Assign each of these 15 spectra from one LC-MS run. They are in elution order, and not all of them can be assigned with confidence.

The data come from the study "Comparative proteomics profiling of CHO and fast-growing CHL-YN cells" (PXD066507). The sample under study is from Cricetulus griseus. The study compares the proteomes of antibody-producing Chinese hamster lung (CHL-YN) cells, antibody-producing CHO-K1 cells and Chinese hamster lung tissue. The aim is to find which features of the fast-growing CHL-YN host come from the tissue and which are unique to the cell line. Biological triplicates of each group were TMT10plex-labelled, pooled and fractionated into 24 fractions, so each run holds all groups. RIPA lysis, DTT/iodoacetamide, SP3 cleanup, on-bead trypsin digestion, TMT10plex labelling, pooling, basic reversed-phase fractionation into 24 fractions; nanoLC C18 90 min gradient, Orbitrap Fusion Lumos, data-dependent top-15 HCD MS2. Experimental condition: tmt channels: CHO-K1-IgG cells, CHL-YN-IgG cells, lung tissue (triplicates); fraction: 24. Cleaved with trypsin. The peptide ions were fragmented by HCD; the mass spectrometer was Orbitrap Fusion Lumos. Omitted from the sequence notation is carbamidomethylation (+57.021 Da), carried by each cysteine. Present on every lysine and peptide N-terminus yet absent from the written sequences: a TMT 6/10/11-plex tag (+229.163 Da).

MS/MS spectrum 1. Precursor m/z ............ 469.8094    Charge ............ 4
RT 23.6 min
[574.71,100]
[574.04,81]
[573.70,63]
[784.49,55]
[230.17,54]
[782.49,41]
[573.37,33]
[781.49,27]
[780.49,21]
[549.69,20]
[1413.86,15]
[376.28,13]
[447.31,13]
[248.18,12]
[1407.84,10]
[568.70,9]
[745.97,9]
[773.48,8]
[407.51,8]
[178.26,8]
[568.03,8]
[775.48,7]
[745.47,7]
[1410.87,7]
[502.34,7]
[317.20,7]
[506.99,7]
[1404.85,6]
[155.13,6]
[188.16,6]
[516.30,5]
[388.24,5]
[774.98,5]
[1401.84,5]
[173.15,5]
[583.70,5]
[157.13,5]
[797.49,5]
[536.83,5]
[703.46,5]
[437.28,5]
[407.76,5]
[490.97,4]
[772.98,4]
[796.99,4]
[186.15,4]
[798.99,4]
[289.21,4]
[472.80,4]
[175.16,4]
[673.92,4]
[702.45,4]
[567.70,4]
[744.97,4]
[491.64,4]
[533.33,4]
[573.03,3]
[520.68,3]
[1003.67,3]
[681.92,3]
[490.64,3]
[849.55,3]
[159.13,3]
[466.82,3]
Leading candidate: SAQKAQKAK
Probability: 90%
Calculated monoisotopic mass: 1875.2077 Da
Peak labels: 376.28 y1 | 447.31 y2 | 466.82 y4(2+) | 1003.67 y5 | 502.34 y5(2+) | 520.68 y8(3+) | 317.20 b1 | 388.24 b2 | 516.30 b3 | 437.28 b4(2+) | 472.80 b5(2+) | 536.83 b6(2+) | 289.21 a1 | 230.17 intact tag

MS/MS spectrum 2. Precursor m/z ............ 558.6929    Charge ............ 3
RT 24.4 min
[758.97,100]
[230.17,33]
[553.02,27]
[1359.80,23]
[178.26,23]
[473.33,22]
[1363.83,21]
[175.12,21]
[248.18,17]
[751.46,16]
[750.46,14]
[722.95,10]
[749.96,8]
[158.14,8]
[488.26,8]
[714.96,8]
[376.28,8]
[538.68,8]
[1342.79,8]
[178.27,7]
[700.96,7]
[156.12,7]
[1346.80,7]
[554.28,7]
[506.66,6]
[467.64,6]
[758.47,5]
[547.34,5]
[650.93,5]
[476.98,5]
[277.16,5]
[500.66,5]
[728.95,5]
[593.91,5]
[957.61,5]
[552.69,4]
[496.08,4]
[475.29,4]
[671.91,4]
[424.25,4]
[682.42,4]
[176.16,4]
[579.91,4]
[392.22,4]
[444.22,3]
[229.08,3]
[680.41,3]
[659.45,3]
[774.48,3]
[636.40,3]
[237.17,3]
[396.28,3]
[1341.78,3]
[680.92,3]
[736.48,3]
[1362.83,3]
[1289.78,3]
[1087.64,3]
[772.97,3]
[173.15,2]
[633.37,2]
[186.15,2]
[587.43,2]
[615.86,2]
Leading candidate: KLKENQAR
Probability: 90%
Calculated monoisotopic mass: 1673.0557 Da
Peak labels: 175.12 y1 | 488.26 y4 | 1087.64 y7 | 587.43 b1 | 593.91 b4(2+) | 650.93 b5(2+) | 714.96 b6(2+) | 552.69 precursor-H2O(3+) | 553.02 precursor-NH3(3+) | 230.17 intact tag

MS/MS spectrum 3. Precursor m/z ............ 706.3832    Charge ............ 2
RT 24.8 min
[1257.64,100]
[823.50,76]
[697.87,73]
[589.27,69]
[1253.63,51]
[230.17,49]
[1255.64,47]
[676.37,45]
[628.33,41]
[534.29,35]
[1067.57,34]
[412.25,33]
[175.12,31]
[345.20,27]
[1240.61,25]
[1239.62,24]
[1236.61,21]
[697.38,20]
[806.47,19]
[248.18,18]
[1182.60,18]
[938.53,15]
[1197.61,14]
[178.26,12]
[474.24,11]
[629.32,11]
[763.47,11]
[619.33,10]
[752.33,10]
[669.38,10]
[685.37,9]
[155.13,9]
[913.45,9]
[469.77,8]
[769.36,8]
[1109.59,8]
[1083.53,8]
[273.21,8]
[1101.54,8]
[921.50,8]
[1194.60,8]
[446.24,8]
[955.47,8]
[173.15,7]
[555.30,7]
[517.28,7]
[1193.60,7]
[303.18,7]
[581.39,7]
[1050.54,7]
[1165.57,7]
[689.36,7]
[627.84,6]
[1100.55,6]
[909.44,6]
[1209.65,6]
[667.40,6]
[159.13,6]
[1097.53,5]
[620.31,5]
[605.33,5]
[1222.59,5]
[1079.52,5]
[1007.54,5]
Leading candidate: DEDYKQR
Probability: 99%
Calculated monoisotopic mass: 1410.7509 Da
Peak labels: 175.12 y1 | 303.18 y2 | 823.50 y4 | 412.25 y4(2+) | 938.53 y5 | 469.77 y5(2+) | 1067.57 y6 | 534.29 y6(2+) | 345.20 b1 | 474.24 b2 | 589.27 b3 | 752.33 b4 | 1109.59 b5 | 555.30 b5(2+) | 619.33 b6(2+) | 806.47 y4-NH3 | 921.50 y5-NH3 | 1050.54 y6-NH3 | 446.24 a2 | 697.38 precursor-H2O(2+) | 697.87 precursor-NH3(2+) | 230.17 intact tag

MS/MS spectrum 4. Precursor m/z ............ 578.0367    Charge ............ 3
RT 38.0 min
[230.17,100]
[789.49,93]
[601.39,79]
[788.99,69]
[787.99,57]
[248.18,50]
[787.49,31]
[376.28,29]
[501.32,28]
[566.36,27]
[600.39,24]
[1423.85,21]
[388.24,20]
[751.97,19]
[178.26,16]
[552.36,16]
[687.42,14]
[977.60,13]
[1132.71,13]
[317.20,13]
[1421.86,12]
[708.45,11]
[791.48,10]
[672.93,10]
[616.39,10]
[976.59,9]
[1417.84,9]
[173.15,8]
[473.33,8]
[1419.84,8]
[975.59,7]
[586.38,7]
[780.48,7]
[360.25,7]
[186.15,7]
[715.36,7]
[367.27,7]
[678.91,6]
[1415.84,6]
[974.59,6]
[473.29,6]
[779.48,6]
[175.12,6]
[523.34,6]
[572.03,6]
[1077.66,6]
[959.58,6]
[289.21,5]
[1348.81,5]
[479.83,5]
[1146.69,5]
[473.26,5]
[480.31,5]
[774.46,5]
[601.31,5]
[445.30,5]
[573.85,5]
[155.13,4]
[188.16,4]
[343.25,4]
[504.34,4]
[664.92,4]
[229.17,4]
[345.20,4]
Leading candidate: SALVSSKPQK
Probability: 99%
Calculated monoisotopic mass: 1731.0863 Da | Organism: Cricetulus griseus
Peak labels: 376.28 y1 | 504.34 y2 | 601.39 y3 | 479.83 y4(2+) | 523.34 y5(2+) | 1132.71 y6 | 616.39 y7(2+) | 672.93 y8(2+) | 708.45 y9(2+) | 317.20 b1 | 388.24 b2 | 501.32 b3 | 600.39 b4 | 687.42 b5 | 774.46 b6 | 566.36 b7(2+) | 678.91 b9(2+) | 289.21 a1 | 360.25 a2 | 473.33 a3 | 572.03 precursor-H2O(3+) | 230.17 intact tag

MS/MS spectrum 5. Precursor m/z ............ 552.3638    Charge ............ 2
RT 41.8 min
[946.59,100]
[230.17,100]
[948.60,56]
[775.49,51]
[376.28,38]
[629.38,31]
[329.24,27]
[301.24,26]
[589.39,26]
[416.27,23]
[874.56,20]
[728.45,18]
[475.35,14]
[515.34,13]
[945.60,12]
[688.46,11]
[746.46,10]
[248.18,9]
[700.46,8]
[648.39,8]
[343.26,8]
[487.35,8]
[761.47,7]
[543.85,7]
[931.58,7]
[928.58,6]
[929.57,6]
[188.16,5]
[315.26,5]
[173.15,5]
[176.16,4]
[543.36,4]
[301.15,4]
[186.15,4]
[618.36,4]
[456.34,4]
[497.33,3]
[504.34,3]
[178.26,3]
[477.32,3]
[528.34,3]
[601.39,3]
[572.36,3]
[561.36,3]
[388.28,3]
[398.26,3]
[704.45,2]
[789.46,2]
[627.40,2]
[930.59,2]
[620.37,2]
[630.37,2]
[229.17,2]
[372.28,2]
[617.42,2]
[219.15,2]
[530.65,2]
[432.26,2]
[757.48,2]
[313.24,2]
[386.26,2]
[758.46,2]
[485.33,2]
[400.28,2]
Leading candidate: VGAALSK
Probability: 55%
Peak labels: 376.28 y1 | 775.49 y6 | 329.24 b1 | 386.26 b2 | 528.34 b4 | 728.45 b6 | 700.46 y5-H2O | 757.48 y6-H2O | 758.46 y6-NH3 | 301.24 a1 | 543.36 precursor-H2O(2+) | 543.85 precursor-NH3(2+) | 230.17 intact tag

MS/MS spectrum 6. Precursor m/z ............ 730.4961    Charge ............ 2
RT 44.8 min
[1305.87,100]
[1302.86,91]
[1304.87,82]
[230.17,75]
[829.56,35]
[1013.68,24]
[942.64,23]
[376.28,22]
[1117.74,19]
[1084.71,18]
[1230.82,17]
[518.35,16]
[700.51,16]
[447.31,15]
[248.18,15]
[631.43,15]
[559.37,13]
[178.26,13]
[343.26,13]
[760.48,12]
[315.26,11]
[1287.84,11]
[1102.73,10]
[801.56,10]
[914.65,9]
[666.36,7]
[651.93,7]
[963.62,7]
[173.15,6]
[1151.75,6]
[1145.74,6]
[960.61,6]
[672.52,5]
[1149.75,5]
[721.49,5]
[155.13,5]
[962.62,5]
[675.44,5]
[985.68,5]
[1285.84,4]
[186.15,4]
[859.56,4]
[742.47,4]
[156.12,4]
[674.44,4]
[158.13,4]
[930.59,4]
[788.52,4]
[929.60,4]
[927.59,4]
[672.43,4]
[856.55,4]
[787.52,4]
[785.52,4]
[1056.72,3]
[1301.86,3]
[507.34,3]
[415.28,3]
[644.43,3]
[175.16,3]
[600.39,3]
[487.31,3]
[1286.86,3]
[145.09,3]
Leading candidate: IKEIAAK
Probability: 90%
Other contenders: LKELAAK (confidence 5%)
Mass alone cannot separate the I and L versions.
Calculated monoisotopic mass: 1458.9742 Da
Peak labels (best match): 376.28 y1 | 447.31 y2 | 518.35 y3 | 631.43 y4 | 760.48 y5 | 1117.74 y6 | 559.37 y6(2+) | 343.26 b1 | 700.51 b2 | 829.56 b3 | 942.64 b4 | 1013.68 b5 | 507.34 b5(2+) | 1084.71 b6 | 742.47 y5-H2O | 315.26 a1 | 672.52 a2 | 801.56 a3 | 914.65 a4 | 985.68 a5 | 1056.72 a6 | 721.49 precursor-H2O(2+) | 600.39 int KEI | 230.17 intact tag

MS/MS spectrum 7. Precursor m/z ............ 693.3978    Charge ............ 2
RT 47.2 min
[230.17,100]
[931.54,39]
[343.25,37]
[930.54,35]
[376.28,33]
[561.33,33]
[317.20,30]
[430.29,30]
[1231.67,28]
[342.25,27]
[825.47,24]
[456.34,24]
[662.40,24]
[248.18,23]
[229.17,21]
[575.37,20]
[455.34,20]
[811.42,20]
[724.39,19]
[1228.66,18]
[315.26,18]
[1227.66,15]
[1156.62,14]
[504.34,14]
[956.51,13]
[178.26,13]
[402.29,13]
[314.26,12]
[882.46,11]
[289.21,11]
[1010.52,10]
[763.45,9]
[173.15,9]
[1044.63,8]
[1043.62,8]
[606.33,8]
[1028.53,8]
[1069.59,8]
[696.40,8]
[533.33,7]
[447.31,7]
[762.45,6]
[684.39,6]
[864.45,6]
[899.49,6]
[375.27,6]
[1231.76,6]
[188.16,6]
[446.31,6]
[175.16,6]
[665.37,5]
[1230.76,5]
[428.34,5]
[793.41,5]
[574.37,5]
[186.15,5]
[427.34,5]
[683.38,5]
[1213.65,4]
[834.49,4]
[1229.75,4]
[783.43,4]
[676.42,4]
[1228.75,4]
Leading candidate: SLMYSAQK
Probability: 99%
Calculated monoisotopic mass: 1384.7790 Da
Peak labels: 376.28 y1 | 504.34 y2 | 575.37 y3 | 662.40 y4 | 825.47 y5 | 956.51 y6 | 1069.59 y7 | 317.20 b1 | 430.29 b2 | 561.33 b3 | 724.39 b4 | 811.42 b5 | 882.46 b6 | 1010.52 b7 | 793.41 b5-H2O | 864.45 b6-H2O | 289.21 a1 | 402.29 a2 | 533.33 a3 | 696.40 a4 | 783.43 a5 | 684.39 precursor-H2O(2+) | 230.17 intact tag

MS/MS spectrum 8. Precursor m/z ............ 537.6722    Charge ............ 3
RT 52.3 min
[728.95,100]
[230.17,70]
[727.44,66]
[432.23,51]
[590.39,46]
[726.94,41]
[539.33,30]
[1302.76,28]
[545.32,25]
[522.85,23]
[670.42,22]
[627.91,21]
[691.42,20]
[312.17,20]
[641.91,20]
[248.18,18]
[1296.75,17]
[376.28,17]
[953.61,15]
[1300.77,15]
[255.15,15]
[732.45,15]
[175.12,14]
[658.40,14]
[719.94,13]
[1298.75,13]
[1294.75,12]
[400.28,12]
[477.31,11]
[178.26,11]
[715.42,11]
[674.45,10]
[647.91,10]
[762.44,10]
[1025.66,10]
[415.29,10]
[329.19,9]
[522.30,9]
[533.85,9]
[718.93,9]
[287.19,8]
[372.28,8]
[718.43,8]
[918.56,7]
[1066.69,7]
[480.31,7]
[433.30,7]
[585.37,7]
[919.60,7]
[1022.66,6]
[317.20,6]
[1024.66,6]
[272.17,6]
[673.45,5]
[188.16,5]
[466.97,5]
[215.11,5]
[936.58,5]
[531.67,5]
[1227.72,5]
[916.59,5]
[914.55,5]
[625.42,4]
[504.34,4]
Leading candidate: SDLLGKPLGPR
Probability: 99%
Calculated monoisotopic mass: 1609.9921 Da
Peak labels: 175.12 y1 | 272.17 y2 | 329.19 y3 | 539.33 y5 | 953.61 y7 | 477.31 y7(2+) | 1066.69 y8 | 533.85 y8(2+) | 590.39 y9(2+) | 647.91 y10(2+) | 317.20 b1 | 432.23 b2 | 545.32 b3 | 658.40 b4 | 715.42 b5 | 585.37 b7(2+) | 641.91 b8(2+) | 670.42 b9(2+) | 255.15 y2-NH3 | 312.17 y3-NH3 | 522.30 y5-NH3 | 936.58 y7-NH3 | 531.67 precursor-H2O(3+) | 625.42 int LGKP | 230.17 intact tag

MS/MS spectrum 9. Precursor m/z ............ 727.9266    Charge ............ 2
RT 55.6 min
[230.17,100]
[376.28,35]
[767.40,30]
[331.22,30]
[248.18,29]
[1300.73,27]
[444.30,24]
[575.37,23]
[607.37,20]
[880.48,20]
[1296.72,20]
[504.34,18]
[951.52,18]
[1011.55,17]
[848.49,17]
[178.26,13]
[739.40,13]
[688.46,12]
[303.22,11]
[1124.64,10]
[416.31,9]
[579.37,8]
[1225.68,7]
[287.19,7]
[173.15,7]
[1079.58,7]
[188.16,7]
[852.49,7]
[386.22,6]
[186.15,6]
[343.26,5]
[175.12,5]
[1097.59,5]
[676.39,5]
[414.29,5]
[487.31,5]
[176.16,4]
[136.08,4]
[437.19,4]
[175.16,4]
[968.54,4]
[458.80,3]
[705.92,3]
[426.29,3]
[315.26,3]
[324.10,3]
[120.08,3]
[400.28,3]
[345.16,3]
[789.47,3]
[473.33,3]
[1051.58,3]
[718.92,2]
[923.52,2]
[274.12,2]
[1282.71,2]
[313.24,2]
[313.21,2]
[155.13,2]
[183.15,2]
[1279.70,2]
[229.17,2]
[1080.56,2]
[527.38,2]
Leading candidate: TLYCLAQK
Probability: 99%
Calculated monoisotopic mass: 1453.8369 Da | Organism: Cricetulus griseus
Peak labels: 376.28 y1 | 504.34 y2 | 575.37 y3 | 688.46 y4 | 848.49 y5 | 1011.55 y6 | 1124.64 y7 | 331.22 b1 | 444.30 b2 | 607.37 b3 | 767.40 b4 | 880.48 b5 | 951.52 b6 | 1079.58 b7 | 487.31 y2-NH3 | 426.29 b2-H2O | 303.22 a1 | 416.31 a2 | 579.37 a3 | 739.40 a4 | 852.49 a5 | 923.52 a6 | 1051.58 a7 | 718.92 precursor-H2O(2+) | 274.12 int CL | 324.10 int YC | 345.16 int CLA | 437.19 int LYC | 136.08 imm. Y | 230.17 intact tag

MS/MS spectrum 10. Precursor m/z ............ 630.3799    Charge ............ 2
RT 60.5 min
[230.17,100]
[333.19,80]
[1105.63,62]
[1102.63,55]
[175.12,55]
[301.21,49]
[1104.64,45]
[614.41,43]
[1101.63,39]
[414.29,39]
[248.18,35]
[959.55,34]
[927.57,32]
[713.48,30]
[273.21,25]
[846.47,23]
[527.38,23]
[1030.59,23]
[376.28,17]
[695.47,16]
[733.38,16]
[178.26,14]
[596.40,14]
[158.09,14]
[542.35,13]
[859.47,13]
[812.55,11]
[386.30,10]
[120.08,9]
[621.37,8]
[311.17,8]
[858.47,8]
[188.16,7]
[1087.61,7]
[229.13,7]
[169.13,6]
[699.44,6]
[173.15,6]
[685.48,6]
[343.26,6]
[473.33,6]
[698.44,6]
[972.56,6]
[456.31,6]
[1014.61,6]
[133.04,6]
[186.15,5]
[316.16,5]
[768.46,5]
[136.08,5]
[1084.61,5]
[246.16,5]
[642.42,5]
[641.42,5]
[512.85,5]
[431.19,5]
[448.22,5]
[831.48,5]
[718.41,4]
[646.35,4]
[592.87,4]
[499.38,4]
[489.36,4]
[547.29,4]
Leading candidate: ALLSVVDSAR
Probability: 99%
Calculated monoisotopic mass: 1258.7448 Da | Organism: Cricetulus griseus
Peak labels: 175.12 y1 | 246.16 y2 | 333.19 y3 | 448.22 y4 | 547.29 y5 | 646.35 y6 | 733.38 y7 | 846.47 y8 | 959.55 y9 | 301.21 b1 | 414.29 b2 | 527.38 b3 | 614.41 b4 | 713.48 b5 | 812.55 b6 | 927.57 b7 | 1014.61 b8 | 158.09 y1-NH3 | 229.13 y2-NH3 | 316.16 y3-NH3 | 431.19 y4-NH3 | 596.40 b4-H2O | 695.47 b5-H2O | 273.21 a1 | 386.30 a2 | 499.38 a3 | 685.48 a5 | 621.37 precursor-H2O(2+) | 230.17 intact tag

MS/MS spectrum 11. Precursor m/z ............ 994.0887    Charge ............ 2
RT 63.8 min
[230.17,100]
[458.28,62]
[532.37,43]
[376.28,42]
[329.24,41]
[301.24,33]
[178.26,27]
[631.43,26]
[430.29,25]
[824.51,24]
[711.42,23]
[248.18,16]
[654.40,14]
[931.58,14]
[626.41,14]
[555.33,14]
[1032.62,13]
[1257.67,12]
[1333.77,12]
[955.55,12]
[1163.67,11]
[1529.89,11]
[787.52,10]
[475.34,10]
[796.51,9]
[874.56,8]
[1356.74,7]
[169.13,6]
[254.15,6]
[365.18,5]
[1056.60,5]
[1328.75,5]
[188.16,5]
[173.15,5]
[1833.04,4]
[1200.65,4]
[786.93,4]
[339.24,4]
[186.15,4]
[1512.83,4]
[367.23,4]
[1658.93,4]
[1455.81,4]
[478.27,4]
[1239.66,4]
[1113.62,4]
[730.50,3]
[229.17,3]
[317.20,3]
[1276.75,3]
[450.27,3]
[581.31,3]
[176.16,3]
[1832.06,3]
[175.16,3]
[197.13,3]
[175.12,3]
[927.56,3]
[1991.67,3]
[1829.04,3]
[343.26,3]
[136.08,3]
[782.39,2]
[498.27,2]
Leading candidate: VEPVGLMTGSGVVGVK
Probability: 99%
Calculated monoisotopic mass: 1986.1589 Da
Peak labels: 376.28 y1 | 475.34 y2 | 532.37 y3 | 631.43 y4 | 730.50 y5 | 787.52 y6 | 874.56 y7 | 931.58 y8 | 1032.62 y9 | 1163.67 y10 | 1276.75 y11 | 1333.77 y12 | 1529.89 y14 | 1658.93 y15 | 329.24 b1 | 458.28 b2 | 555.33 b3 | 654.40 b4 | 711.42 b5 | 824.51 b6 | 955.55 b7 | 1056.60 b8 | 1113.62 b9 | 1200.65 b10 | 1257.67 b11 | 1356.74 b12 | 1455.81 b13 | 1512.83 b14 | 1239.66 b11-H2O | 301.24 a1 | 430.29 a2 | 626.41 a4 | 796.51 a6 | 927.56 a7 | 1328.75 a12 | 169.13 int PV-CO | 197.13 int PV | 254.15 int PVG | 367.23 int PVGL | 498.27 int PVGLM | 230.17 intact tag

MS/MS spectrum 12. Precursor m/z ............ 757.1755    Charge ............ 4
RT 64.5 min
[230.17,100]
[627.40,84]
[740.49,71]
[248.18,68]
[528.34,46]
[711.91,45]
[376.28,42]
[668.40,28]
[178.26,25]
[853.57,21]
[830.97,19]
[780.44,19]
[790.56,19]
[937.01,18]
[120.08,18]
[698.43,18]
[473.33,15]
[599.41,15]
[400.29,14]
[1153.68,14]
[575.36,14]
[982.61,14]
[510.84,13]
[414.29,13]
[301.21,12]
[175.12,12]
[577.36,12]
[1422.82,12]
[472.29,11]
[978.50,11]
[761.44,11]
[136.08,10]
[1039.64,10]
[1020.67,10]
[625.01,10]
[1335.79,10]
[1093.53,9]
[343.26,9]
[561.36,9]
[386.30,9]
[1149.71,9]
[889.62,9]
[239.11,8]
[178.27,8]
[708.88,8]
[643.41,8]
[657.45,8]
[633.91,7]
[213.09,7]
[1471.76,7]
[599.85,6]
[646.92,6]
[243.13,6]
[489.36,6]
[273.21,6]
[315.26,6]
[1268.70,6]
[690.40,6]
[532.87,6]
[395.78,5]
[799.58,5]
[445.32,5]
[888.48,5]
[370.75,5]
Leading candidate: AINVLLEGNPDTHSWEMVGKK
Probability: 99%
Calculated monoisotopic mass: 3024.6675 Da
Peak labels: 376.28 y1 | 790.56 y3 | 395.78 y3(2+) | 889.62 y4 | 445.32 y4(2+) | 1020.67 y5 | 510.84 y5(2+) | 1149.71 y6 | 575.36 y6(2+) | 1335.79 y7 | 668.40 y7(2+) | 1422.82 y8 | 711.91 y8(2+) | 780.44 y9(2+) | 830.97 y10(2+) | 888.48 y11(2+) | 937.01 y12(2+) | 625.01 y12(3+) | 301.21 b1 | 414.29 b2 | 528.34 b3 | 627.40 b4 | 740.49 b5 | 853.57 b6 | 982.61 b7 | 1039.64 b8 | 1153.68 b9 | 273.21 a1 | 386.30 a2 | 599.41 a4 | 213.09 int PD | 239.11 int TH | 243.13 int LE | 230.17 intact tag

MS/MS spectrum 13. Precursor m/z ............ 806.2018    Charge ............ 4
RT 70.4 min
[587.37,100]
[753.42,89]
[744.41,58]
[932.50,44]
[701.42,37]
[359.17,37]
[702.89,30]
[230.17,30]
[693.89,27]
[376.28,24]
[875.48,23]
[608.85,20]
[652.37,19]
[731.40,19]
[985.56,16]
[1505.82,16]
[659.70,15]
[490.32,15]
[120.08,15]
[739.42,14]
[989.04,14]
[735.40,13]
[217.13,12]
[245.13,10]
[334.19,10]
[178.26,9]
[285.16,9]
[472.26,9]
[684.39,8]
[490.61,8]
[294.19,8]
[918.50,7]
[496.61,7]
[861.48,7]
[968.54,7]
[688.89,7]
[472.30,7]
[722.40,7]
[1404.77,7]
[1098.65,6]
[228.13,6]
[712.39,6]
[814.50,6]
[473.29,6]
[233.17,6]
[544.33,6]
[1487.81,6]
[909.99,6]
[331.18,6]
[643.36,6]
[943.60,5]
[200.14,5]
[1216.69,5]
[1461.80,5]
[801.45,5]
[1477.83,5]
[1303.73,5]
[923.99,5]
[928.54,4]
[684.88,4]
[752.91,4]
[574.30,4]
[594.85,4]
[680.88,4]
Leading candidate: QKVEGSESTTPFNLFIGNLNPNK
Probability: 99%
Calculated monoisotopic mass: 3220.7701 Da
Peak labels: 376.28 y1 | 490.32 y2 | 587.37 y3 | 294.19 y3(2+) | 701.42 y4 | 814.50 y5 | 928.54 y6 | 985.56 y7 | 1098.65 y8 | 943.60 b4 | 472.30 b4(2+) | 544.33 b6(2+) | 1216.69 b7 | 608.85 b7(2+) | 1303.73 b8 | 652.37 b8(2+) | 1404.77 b9 | 702.89 b9(2+) | 1505.82 b10 | 753.42 b10(2+) | 875.48 b12(2+) | 932.50 b13(2+) | 989.04 b14(2+) | 473.29 y2-NH3 | 684.39 y4-NH3 | 968.54 y7-NH3 | 643.36 b8-H2O(2+) | 693.89 b9-H2O(2+) | 1487.81 b10-H2O | 744.41 b10-H2O(2+) | 923.99 b13-NH3(2+) | 1477.83 a10 | 200.14 int NL-CO | 217.13 int PF-CO | 228.13 int NL | 245.13 int PF | 285.16 int IGN | 359.17 int PFN | 472.26 int PFNL | 120.08 imm. F | 230.17 intact tag

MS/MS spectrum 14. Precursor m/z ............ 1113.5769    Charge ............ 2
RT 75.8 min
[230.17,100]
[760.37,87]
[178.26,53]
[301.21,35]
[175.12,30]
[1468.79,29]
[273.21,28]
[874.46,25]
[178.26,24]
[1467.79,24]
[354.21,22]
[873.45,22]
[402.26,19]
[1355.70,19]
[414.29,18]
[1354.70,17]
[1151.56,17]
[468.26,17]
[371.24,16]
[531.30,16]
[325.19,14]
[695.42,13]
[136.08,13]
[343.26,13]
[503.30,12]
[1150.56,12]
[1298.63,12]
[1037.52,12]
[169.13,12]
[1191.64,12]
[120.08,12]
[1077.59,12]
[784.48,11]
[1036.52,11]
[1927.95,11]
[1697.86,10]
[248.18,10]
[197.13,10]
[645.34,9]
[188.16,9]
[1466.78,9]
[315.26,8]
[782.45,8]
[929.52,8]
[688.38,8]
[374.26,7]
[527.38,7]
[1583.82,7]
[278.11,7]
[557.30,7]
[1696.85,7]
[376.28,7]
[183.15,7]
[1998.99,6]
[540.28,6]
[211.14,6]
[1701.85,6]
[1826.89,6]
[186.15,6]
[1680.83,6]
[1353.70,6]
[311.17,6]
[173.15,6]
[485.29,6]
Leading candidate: ATENDIYNFFSPLNPVR
Probability: 99%
Calculated monoisotopic mass: 2225.1320 Da
Peak labels: 175.12 y1 | 371.24 y3 | 485.29 y4 | 695.42 y6 | 782.45 y7 | 929.52 y8 | 1353.70 y11 | 1466.78 y12 | 301.21 b1 | 402.26 b2 | 531.30 b3 | 645.34 b4 | 760.37 b5 | 873.45 b6 | 1036.52 b7 | 1150.56 b8 | 354.21 y3-NH3 | 468.26 y4-NH3 | 273.21 a1 | 374.26 a2 | 503.30 a3 | 169.13 int PV-CO | 183.15 int PL-CO | 197.13 int PV | 211.14 int PL | 278.11 int YN | 311.17 int NPV | 325.19 int PLN | 120.08 imm. F | 136.08 imm. Y | 230.17 intact tag | 874.46 b6 isotope | 1037.52 b7 isotope | 1151.56 b8 isotope

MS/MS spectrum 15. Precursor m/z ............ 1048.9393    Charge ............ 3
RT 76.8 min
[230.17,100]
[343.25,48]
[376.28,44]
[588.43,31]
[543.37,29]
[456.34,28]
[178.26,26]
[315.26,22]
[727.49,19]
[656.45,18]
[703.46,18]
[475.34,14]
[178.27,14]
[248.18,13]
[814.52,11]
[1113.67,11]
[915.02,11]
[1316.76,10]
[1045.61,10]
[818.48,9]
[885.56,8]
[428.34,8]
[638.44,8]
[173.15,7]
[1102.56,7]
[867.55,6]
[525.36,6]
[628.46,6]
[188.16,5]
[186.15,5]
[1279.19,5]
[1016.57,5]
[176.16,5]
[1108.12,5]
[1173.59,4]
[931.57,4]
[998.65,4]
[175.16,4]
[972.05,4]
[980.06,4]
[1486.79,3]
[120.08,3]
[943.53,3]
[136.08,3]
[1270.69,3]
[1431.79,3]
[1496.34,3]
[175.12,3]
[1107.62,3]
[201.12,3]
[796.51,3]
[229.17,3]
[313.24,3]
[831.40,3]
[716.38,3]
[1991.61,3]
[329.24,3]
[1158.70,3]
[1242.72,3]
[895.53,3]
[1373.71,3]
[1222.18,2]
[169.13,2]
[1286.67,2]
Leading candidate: LISLASALDENKDGTINIDDLVK
Probability: 99%
Calculated monoisotopic mass: 3143.7898 Da
Peak labels: 376.28 y1 | 475.34 y2 | 588.43 y3 | 703.46 y4 | 818.48 y5 | 931.57 y6 | 1045.61 y7 | 1158.70 y8 | 1316.76 y10 | 1431.79 y11 | 1016.57 y14(2+) | 343.25 b1 | 456.34 b2 | 543.37 b3 | 656.45 b4 | 727.49 b5 | 814.52 b6 | 885.56 b7 | 998.65 b8 | 1113.67 b9 | 1242.72 b10 | 915.02 b13(2+) | 943.53 b14(2+) | 1107.62 b17(2+) | 1279.19 b20(2+) | 525.36 b3-H2O | 638.44 b4-H2O | 796.51 b6-H2O | 867.55 b7-H2O | 1270.69 b20-NH3(2+) | 315.26 a1 | 428.34 a2 | 628.46 a4 | 201.12 int IS | 716.38 int DENK | 230.17 intact tag | 1108.12 b17(2+) isotope